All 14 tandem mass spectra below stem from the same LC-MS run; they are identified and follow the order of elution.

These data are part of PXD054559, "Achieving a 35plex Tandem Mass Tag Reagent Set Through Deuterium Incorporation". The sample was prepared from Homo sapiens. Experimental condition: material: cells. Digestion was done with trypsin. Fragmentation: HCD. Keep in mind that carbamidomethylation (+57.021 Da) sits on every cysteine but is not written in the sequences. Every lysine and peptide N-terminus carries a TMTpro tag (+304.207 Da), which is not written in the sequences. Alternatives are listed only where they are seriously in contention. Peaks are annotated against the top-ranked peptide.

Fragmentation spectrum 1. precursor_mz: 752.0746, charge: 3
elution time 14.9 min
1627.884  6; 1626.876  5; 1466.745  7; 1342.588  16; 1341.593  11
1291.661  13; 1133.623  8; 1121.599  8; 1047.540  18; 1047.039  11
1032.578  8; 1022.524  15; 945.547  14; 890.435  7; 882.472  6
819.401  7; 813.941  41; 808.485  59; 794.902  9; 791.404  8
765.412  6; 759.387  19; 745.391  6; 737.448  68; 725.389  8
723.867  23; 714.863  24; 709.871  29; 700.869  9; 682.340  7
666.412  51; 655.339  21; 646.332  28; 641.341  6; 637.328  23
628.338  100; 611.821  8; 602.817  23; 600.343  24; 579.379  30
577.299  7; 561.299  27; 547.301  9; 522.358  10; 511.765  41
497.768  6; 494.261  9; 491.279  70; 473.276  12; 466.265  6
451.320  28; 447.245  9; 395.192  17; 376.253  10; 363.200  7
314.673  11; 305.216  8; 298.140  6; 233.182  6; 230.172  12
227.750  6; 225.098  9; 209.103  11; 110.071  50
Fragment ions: 110.071 Imm-H, 209.103 internal HA, 225.098 internal SH, 298.140 internal PAE, 305.216 whole tag, 314.673 b(3)(2+), 363.200 b(4)(2+), 376.253 b(1), 395.192 internal PPAE, 447.245 b(6)(2+), 451.320 y(1), 473.276 y(7)(2+), 491.279 b(2), 494.261 internal PPAEV, 511.765 b(7)(2+), 522.358 y(2), 561.299 b(8)(2+), 579.379 y(3), 600.343 a(3), 602.817 b(9)-H2O(2+), 611.821 b(9)(2+), 628.338 b(3), 646.332 b(10)-H2O(2+), 655.339 b(10)(2+), 666.412 y(4), 714.863 b(11)-H2O(2+), 723.867 b(11)(2+), 725.389 b(4), 737.448 y(5), 759.387 b(12)(2+), 765.412 y(13)(2+), 794.902 b(13)(2+), 808.485 y(6), 813.941 y(14)(2+), 882.472 y(15)(2+), 945.547 y(7), 1022.524 b(7), 1032.578 y(8), 1121.599 b(8), 1133.623 y(9), 1291.661 b(10)-H2O, 1626.876 y(14), 1627.884 y(14)+i
What it could be:
1. ADHPPAEVTSHAASGAK: very strong, 99%
Elemental formula: C85[13C]14H158N24[15N]4O31 | Calculated mass: 2253.1999 Da | Share of listed intensity explained: 81% | Cleavages seen: 15 of 16 | Taxon: Homo sapiens

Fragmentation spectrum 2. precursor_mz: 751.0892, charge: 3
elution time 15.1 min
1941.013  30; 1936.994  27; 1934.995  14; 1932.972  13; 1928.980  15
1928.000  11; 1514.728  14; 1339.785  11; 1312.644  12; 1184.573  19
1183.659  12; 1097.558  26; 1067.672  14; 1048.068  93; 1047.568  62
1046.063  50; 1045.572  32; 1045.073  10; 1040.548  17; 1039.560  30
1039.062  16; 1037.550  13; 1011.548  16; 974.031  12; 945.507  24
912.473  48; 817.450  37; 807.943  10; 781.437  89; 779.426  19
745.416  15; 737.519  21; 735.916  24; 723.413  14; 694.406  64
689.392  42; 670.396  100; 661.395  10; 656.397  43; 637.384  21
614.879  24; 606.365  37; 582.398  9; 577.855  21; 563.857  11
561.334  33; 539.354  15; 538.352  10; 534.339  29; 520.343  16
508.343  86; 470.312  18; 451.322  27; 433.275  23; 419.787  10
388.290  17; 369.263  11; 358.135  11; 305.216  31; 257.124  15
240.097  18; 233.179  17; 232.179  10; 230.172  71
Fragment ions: 305.216 whole tag, 369.263 b(1)(2+), 419.787 b(2)(2+), 451.322 y(1), 470.312 b(3)(2+), 508.343 y(2), 534.339 b(4)(2+), 577.855 b(5)(2+), 606.365 b(6)(2+), 637.384 y(3), 661.395 b(7)-H2O(2+), 670.396 b(7)(2+), 694.406 y(4), 735.916 b(8)(2+), 737.519 b(1), 745.416 precursor-NH3(3+), 779.426 b(9)(2+), 781.437 y(5), 807.943 b(10)(2+), 912.473 y(6), 1040.548 y(7), 1067.672 b(4), 1097.558 y(8), 1312.644 y(10), 1339.785 b(7), 1514.728 y(12)
What it could be:
1. KTTQSGQMSGEGK: very strong, 99%
Elemental formula: C76[13C]21H166N20[15N]6O31S | Calculated mass: 2250.2460 Da | Share of listed intensity explained: 46% | Cleavages seen: 12 of 12 | Taxon: Homo sapiens

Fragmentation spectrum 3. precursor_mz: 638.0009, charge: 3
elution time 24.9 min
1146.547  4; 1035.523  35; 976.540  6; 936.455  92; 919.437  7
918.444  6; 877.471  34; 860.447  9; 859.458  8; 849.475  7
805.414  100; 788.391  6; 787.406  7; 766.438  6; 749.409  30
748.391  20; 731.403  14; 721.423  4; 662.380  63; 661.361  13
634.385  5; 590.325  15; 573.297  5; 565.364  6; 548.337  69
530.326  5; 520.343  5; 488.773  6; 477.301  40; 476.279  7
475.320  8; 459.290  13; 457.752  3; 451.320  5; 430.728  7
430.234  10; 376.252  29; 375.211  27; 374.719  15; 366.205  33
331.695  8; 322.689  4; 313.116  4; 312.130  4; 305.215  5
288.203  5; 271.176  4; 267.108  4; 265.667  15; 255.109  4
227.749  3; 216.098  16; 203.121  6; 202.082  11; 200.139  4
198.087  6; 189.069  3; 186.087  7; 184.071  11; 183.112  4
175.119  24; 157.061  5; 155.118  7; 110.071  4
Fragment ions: 175.119 y(1), 184.071 internal NS-H2O, 186.087 internal AN, 189.069 internal MG, 198.087 internal SQ-H2O, 202.082 internal NS, 216.098 internal SQ, 271.176 y(2)-NH3, 288.203 y(2), 305.215 whole tag, 376.252 b(1), 459.290 b(2)-H2O, 476.279 y(4), 477.301 b(2), 520.343 a(3), 530.326 b(3)-H2O, 548.337 b(3), 573.297 y(5)-NH3, 590.325 y(5), 634.385 a(4), 661.361 y(6), 662.380 b(4), 731.403 b(5)-H2O, 748.391 y(7), 749.409 b(5), 787.406 y(8)-H2O, 788.391 y(8)-NH3, 805.414 y(8), 849.475 a(6), 859.458 b(6)-H2O, 860.447 b(6)-NH3, 877.471 b(6), 918.444 y(9)-H2O, 919.437 y(9)-NH3, 936.455 y(9), 976.540 b(7), 1035.523 y(10), 1146.547 y(11)-NH3
What it could be:
1. ATANSQVMGSANSTLR: very strong, 99%
Elemental formula: C71[13C]7H135N23[15N]2O28S | Calculated mass: 1910.9805 Da | Share of listed intensity explained: 78% | Cleavages seen: 14 of 15 | Taxon: Homo sapiens

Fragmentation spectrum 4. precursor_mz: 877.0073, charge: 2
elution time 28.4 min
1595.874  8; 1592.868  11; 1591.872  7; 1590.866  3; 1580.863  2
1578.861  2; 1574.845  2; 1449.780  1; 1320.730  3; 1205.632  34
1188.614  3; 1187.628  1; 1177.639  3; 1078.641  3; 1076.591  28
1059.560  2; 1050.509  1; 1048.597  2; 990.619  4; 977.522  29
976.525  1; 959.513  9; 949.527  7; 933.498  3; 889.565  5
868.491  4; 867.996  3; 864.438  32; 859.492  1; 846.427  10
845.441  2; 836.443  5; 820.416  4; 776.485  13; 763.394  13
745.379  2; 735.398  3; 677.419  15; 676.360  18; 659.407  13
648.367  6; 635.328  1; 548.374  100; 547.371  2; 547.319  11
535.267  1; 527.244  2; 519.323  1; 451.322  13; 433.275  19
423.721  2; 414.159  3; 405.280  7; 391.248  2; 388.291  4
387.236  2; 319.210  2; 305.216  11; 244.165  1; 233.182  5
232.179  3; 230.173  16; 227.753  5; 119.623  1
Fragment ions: 305.216 whole tag, 405.280 a(1), 433.275 b(1), 451.322 y(1), 519.323 a(2), 547.319 b(2), 548.374 y(2), 648.367 a(3), 659.407 y(3)-H2O, 676.360 b(3), 677.419 y(3), 735.398 a(4), 745.379 b(4)-H2O, 763.394 b(4), 776.485 y(4), 836.443 a(5), 846.427 b(5)-H2O, 864.438 b(5), 867.996 precursor-H2O(2+), 868.491 precursor-NH3(2+), 889.565 y(5), 949.527 a(6), 959.513 b(6)-H2O, 977.522 b(6), 990.619 y(6), 1048.597 a(7), 1059.560 b(7)-NH3, 1076.591 b(7), 1177.639 a(8), 1187.628 b(8)-H2O, 1188.614 b(8)-NH3, 1205.632 b(8), 1320.730 y(9)
What it could be:
1. QNESTIVEPK: very strong, 99%
Elemental formula: C64[13C]14H131N15[15N]4O25 | Calculated mass: 1751.9915 Da | Share of listed intensity explained: 81% | Cleavages seen: 9 of 9 | Taxon: Homo sapiens

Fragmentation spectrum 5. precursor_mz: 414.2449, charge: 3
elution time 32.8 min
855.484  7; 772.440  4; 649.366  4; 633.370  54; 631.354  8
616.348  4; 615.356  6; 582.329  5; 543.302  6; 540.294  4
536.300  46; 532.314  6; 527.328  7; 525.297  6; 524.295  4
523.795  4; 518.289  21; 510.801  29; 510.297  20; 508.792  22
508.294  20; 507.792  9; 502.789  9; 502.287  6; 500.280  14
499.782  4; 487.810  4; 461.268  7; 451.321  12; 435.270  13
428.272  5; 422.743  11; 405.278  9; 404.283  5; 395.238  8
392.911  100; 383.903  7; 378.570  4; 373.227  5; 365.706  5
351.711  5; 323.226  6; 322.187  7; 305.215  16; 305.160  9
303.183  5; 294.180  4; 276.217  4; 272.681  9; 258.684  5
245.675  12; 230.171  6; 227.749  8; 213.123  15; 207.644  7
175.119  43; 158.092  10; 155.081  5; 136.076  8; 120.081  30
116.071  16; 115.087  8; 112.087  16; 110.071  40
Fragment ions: 112.087 Imm-R-NH3, 120.081 Imm-F, 158.092 y(1)-NH3, 175.119 y(1), 305.160 y(2)-NH3, 305.215 whole tag, 322.187 y(2), 392.911 precursor-CH4SO(3+), 395.238 y(6)(2+), 435.270 y(3), 615.356 y(5)-H2O, 616.348 y(5)-NH3, 633.370 y(5), 772.440 y(6)-NH3
What it could be:
1. M(+15.99)RPTLFR: very strong, 99%
Elemental formula: C49[13C]7H94N14[15N]2O13S | Calculated mass: 1239.7083 Da | Share of listed intensity explained: 39% | Cleavages seen: 5 of 6 | Taxon: Homo sapiens

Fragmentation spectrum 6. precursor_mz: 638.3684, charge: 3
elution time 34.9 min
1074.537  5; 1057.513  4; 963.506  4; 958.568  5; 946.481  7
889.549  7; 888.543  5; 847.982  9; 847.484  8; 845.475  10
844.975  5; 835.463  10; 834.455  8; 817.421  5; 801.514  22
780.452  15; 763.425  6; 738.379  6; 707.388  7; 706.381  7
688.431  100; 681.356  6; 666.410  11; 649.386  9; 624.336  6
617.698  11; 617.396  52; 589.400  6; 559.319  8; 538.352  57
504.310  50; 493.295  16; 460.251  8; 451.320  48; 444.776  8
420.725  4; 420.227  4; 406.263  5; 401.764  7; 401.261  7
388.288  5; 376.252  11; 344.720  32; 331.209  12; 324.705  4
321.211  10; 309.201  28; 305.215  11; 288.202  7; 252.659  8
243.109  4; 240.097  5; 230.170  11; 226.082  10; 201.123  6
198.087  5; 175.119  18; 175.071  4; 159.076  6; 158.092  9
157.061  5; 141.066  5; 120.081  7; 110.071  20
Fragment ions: 141.066 internal SA-H2O, 157.061 internal SS-H2O, 159.076 internal SA, 175.071 internal SS, 201.123 internal LS, 243.109 internal NQ, 305.215 whole tag, 324.705 y(3)-H2O(2+), 376.252 b(1), 451.320 y(1), 504.310 b(2), 538.352 y(2), 589.400 a(3), 617.396 b(3), 649.386 y(3)-NH3, 666.410 y(3), 688.431 b(4), 763.425 y(4)-NH3, 780.452 y(4), 801.514 b(5), 888.543 b(6)
What it could be:
1. AQLALSSSANQSK: very strong, 99%
Elemental formula: C69[13C]14H143N19[15N]4O27 | Calculated mass: 1912.0875 Da | Share of listed intensity explained: 53% | Cleavages seen: 10 of 12 | Taxon: Homo sapiens

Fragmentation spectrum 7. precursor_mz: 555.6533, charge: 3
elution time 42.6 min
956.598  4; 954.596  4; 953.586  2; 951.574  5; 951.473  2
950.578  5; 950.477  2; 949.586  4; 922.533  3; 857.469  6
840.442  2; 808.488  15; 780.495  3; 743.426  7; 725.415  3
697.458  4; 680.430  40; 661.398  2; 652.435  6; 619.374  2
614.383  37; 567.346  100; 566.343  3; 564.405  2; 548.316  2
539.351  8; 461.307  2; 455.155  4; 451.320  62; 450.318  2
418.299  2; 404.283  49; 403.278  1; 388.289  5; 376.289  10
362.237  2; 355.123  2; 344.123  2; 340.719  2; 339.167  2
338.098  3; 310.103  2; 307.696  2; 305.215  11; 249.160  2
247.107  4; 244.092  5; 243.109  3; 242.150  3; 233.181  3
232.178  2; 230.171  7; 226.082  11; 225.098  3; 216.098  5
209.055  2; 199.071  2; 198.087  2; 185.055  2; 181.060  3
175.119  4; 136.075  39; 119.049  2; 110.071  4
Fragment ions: 136.075 Imm-Y, 216.098 internal NE-CO, 226.082 internal NE-H2O, 242.150 internal LQ, 243.109 internal QN, 244.092 internal NE, 305.215 whole tag, 307.696 y(2)(2+), 376.289 a(1), 404.283 b(1), 451.320 y(1), 539.351 a(2), 567.346 b(2), 614.383 y(2), 652.435 a(3), 680.430 b(3), 725.415 y(3)-H2O, 743.426 y(3), 780.495 a(4), 808.488 b(4), 840.442 y(4)-NH3, 857.469 y(4), 922.533 b(5)
What it could be:
1. VYLQNEYK: very strong, 99%
Elemental formula: C65[13C]14H123N13[15N]4O21 | Calculated mass: 1663.9431 Da | Share of listed intensity explained: 80% | Cleavages seen: 7 of 7 | Taxon: Homo sapiens

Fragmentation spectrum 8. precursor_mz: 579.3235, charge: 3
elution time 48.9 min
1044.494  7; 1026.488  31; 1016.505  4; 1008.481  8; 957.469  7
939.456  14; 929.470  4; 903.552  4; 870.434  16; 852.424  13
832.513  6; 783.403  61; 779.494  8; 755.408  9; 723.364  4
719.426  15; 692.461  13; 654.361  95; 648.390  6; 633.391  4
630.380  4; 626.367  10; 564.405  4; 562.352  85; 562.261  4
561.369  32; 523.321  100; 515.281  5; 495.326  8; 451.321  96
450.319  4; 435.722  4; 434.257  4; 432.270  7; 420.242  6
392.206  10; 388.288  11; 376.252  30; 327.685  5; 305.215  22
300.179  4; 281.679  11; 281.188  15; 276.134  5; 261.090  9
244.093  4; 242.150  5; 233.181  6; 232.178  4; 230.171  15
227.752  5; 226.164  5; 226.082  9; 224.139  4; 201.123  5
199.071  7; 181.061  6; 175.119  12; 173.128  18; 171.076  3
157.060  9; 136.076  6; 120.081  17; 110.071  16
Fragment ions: 120.081 Imm-F, 173.128 internal SL-CO, 201.123 internal SL, 226.164 y(1)(2+), 242.150 internal LQ, 261.090 internal ME, 281.679 y(2)-NH3(2+), 305.215 whole tag, 376.252 b(1), 451.321 y(1), 495.326 a(2), 523.321 b(2), 561.369 y(2)-H2O, 562.352 y(2)-NH3, 626.367 a(3), 654.361 b(3), 692.461 y(3), 755.408 a(4), 779.494 y(4), 783.403 b(4), 852.424 b(5)-H2O, 870.434 b(5), 929.470 a(6), 939.456 b(6)-H2O, 957.469 b(6), 1016.505 a(7), 1026.488 b(7)-H2O, 1044.494 b(7)
What it could be:
1. AFMESSSLQK: very strong, 99%
Elemental formula: C64[13C]14H128N14[15N]4O23S | Calculated mass: 1734.9472 Da | Share of listed intensity explained: 75% | Cleavages seen: 8 of 9 | Taxon: Homo sapiens

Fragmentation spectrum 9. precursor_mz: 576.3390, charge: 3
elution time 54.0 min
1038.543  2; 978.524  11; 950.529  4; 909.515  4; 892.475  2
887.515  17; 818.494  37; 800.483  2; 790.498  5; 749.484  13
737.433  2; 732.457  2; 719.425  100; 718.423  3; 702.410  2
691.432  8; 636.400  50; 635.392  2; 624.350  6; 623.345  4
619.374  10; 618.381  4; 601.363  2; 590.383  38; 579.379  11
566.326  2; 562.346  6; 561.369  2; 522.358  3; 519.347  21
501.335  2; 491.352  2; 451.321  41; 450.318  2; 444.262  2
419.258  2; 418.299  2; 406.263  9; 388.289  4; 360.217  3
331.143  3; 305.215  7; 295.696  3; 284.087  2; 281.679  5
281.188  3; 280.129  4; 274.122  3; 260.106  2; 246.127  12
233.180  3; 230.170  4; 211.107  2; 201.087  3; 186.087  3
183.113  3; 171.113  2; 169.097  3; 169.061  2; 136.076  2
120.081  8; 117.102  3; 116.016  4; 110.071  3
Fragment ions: 171.113 internal LG, 186.087 internal GQ, 201.087 internal AE, 246.127 internal CL-CO, 260.106 internal VC, 274.122 internal CL, 281.679 y(2)-NH3(2+), 305.215 whole tag, 331.143 internal CLG, 406.263 b(1), 451.321 y(1), 491.352 a(2), 501.335 b(2)-H2O, 519.347 b(2), 561.369 y(2)-H2O, 562.346 y(2)-NH3, 579.379 y(2), 590.383 b(3), 619.374 y(3)-NH3, 636.400 y(3), 691.432 a(4), 719.425 b(4), 732.457 y(4)-NH3, 749.484 y(4), 790.498 a(5), 800.483 b(5)-H2O, 818.494 b(5), 909.515 y(5), 950.529 a(6), 978.524 b(6)
What it could be:
1. TLAEVCLGQK: very strong, 99%
Elemental formula: C63[13C]14H133N15[15N]4O22S | Calculated mass: 1725.9944 Da | Share of listed intensity explained: 78% | Cleavages seen: 9 of 9 | Taxon: Homo sapiens

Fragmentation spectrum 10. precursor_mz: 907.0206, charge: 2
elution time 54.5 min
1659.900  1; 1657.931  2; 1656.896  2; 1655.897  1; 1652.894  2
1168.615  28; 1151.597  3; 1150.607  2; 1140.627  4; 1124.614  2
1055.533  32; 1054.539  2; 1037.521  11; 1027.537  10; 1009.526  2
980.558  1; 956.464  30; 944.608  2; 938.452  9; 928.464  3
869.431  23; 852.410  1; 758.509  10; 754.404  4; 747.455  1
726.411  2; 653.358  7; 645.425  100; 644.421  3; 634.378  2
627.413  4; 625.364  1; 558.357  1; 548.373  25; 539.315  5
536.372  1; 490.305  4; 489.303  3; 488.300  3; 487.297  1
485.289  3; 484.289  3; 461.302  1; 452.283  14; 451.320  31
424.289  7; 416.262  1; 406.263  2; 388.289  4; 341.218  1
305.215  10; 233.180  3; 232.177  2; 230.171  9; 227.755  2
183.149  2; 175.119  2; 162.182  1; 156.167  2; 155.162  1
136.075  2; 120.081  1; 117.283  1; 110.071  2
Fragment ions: 120.081 Imm-F, 305.215 whole tag, 424.289 a(1), 451.320 y(1), 452.283 b(1), 539.315 b(2), 548.373 y(2), 625.364 a(3), 627.413 y(3)-H2O, 645.425 y(3), 653.358 b(3), 726.411 a(4), 754.404 b(4), 758.509 y(4), 852.410 b(5)-NH3, 869.431 b(5), 928.464 a(6), 938.452 b(6)-H2O, 944.608 y(6), 956.464 b(6), 1027.537 a(7), 1037.521 b(7)-H2O, 1055.533 b(7), 1140.627 a(8), 1150.607 b(8)-H2O, 1151.597 b(8)-NH3, 1168.615 b(8)
What it could be:
1. FSNTDSVLPPK: very strong, 99%
Elemental formula: C70[13C]14H135N15[15N]4O24 | Calculated mass: 1812.0278 Da | Share of listed intensity explained: 82% | Cleavages seen: 10 of 10 | Taxon: Homo sapiens

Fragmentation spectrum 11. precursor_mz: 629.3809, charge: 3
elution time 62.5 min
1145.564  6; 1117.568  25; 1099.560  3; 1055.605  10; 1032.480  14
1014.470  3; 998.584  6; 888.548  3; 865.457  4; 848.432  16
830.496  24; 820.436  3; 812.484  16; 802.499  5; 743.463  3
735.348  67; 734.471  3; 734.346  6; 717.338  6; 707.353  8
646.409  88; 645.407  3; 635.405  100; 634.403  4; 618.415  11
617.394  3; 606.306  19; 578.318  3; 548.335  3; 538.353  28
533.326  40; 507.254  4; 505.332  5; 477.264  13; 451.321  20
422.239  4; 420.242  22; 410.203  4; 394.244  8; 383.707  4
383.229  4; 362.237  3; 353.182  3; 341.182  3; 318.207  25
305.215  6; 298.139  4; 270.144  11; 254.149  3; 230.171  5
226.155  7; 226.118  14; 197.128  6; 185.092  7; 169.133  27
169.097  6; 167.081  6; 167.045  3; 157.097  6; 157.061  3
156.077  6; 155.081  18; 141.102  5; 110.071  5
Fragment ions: 141.102 internal PA-CO, 155.081 internal GP, 157.097 internal PS-CO, 167.081 internal PS-H2O, 169.097 internal PA, 169.133 internal PV-CO, 185.092 internal PS, 197.128 internal PV, 226.118 internal PAG, 254.149 internal GPV, 305.215 whole tag, 318.207 y(3)(2+), 353.182 internal PSPA, 410.203 internal PSPAG, 420.242 b(1), 422.239 internal PAGPV, 451.321 y(1), 505.332 a(2), 507.254 internal PSPAGP, 533.326 b(2), 538.353 y(2), 617.394 y(3)-H2O, 618.415 a(3), 635.405 y(3), 646.409 b(3), 734.471 y(4), 743.463 b(4), 802.499 a(5), 812.484 b(5)-H2O, 830.496 b(5), 888.548 y(6), 998.584 b(7), 1055.605 b(8)
What it could be:
1. DLLPSPAGPVPSK: very strong, 99%
Elemental formula: C74[13C]14H146N16[15N]4O24 | Calculated mass: 1885.1170 Da | Share of listed intensity explained: 66% | Cleavages seen: 11 of 12 | Taxon: Homo sapiens

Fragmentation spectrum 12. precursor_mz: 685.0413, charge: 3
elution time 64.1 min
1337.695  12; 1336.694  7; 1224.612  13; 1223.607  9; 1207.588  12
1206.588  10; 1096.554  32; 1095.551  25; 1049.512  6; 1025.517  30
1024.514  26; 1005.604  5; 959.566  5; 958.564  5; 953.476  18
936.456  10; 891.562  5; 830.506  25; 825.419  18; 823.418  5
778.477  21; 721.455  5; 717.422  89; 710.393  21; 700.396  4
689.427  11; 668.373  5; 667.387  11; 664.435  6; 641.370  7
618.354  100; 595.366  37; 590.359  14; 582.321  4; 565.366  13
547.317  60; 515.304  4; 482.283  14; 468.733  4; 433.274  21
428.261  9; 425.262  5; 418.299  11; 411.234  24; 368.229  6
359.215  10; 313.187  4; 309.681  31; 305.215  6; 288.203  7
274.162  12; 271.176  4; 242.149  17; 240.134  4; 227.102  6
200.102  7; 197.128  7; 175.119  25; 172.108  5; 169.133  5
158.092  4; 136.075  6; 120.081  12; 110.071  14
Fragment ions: 110.071 Imm-H, 158.092 y(1)-NH3, 172.108 internal QA-CO, 175.119 y(1), 200.102 internal QA, 242.149 internal LQ, 271.176 y(2)-NH3, 288.203 y(2), 305.215 whole tag, 313.187 internal LQA, 425.262 y(3), 433.274 b(1), 468.733 y(8)-NH3(2+), 482.283 y(4), 547.317 b(2), 590.359 a(3), 595.366 y(5), 618.354 b(3), 689.427 a(4), 700.396 b(4)-NH3, 710.393 y(6), 717.422 b(4), 825.419 y(7), 830.506 b(5), 936.456 y(8)-NH3, 953.476 y(8), 958.564 b(6), 959.566 b(6)+i, 1024.514 y(9), 1025.517 y(9)+i, 1095.551 y(10), 1096.554 y(10)+i, 1206.588 y(11)-NH3, 1207.588 y(11)-NH3+i, 1223.607 y(11), 1336.694 y(12)
What it could be:
1. QNAVLQAAQDDLGHLR: very strong, 99%
Elemental formula: C81[13C]7H146N26[15N]2O28 | Calculated mass: 2052.1037 Da | Share of listed intensity explained: 73% | Cleavages seen: 15 of 15 | Taxon: Homo sapiens

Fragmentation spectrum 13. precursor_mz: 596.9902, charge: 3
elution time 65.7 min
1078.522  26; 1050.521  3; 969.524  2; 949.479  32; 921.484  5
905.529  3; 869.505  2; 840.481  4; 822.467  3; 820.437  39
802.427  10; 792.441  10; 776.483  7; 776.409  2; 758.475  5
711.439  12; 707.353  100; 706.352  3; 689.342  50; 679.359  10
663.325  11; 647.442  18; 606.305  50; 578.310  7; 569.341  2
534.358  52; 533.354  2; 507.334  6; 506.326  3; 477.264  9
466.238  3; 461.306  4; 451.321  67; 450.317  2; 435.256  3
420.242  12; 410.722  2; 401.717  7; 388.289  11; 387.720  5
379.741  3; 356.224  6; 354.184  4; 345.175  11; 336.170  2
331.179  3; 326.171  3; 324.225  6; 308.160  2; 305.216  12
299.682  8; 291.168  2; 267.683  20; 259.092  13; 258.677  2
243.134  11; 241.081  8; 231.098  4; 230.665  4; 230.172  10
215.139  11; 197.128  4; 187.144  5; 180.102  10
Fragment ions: 187.144 internal TL-CO, 197.128 internal TL-H2O, 215.139 internal TL, 231.098 internal ET, 241.081 internal EE-H2O, 243.134 internal LE, 259.092 internal EE, 267.683 y(2)-CH4SO(2+), 291.168 y(2)-NH3(2+), 299.682 y(2)(2+), 305.216 whole tag, 324.225 y(3)-CH4SO(2+), 356.224 y(3)(2+), 420.242 b(1), 451.321 y(1), 477.264 b(2), 534.358 y(2)-CH4SO, 578.310 a(3), 606.305 b(3), 647.442 y(3)-CH4SO, 679.359 a(4), 689.342 b(4)-H2O, 707.353 b(4), 711.439 y(3), 776.483 y(4)-CH4SO, 792.441 a(5), 802.427 b(5)-H2O, 820.437 b(5), 822.467 y(4)-H2O, 840.481 y(4), 905.529 y(5)-CH4SO, 921.484 a(6), 949.479 b(6), 969.524 y(5), 1050.521 a(7), 1078.522 b(7)
What it could be:
1. DGETLEELM(+15.99)K: very strong, 99%
Elemental formula: C64[13C]14H131N13[15N]4O27S | Calculated mass: 1787.9472 Da | Share of listed intensity explained: 83% | Cleavages seen: 9 of 9 | Taxon: Homo sapiens

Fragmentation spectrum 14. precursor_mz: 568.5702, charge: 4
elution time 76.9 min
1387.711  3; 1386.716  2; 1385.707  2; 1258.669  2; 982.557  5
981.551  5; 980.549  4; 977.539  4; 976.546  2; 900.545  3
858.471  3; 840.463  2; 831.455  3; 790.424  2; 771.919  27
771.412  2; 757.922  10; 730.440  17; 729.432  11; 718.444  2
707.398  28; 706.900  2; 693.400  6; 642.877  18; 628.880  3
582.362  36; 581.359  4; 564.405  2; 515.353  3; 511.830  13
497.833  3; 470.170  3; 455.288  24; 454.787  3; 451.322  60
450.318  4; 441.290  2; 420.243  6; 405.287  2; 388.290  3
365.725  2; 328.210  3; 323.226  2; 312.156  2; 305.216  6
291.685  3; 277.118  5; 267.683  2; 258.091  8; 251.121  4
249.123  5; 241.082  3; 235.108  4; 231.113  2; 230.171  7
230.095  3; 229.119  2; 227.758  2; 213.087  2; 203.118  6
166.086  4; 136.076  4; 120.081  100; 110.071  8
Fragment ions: 120.081 Imm-F, 229.119 internal LD, 249.123 internal FE-CO, 277.118 internal FE, 291.685 y(2)(2+), 305.216 whole tag, 420.243 b(1), 451.322 y(1), 455.288 b(3)(2+), 511.830 b(4)(2+), 582.362 y(2), 642.877 b(6)(2+), 707.398 b(7)(2+), 718.444 internal GKLD, 729.432 y(3), 771.919 b(8)(2+), 840.463 y(4)-H2O, 858.471 y(4)
What it could be:
1. DGKLDFEEFMK: very strong, 99%
Elemental formula: C85[13C]21H166N16[15N]6O29S | Calculated mass: 2270.2438 Da | Share of listed intensity explained: 67% | Cleavages seen: 8 of 10 | Taxon: Homo sapiens